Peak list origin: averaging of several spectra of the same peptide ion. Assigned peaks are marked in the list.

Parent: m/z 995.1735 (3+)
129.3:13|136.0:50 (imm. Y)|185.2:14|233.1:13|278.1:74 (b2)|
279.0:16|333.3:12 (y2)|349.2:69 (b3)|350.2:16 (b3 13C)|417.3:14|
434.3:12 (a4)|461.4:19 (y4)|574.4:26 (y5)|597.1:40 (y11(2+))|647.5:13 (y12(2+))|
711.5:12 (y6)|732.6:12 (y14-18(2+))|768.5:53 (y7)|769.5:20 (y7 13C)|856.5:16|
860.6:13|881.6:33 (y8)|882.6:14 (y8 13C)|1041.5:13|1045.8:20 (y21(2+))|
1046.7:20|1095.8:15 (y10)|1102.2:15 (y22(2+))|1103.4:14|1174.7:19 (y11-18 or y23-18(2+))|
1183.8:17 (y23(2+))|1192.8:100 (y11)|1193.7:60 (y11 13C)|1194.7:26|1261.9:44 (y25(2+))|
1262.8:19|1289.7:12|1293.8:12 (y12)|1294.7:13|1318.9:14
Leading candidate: YNAIGVYLHNAGGGDSTTPTLLGHLGAWK (99%)
Molecular formula: C135H203N37O40
Monoisotopic mass: 2982.4988 Da
Intensity explained: 77%
Backbone bonds with an ion: 15 of 28

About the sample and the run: Taxonomy: Zea mays. MS/MS fragmentation: HCD. MS2 resolution: low (0.5 m/z tolerance).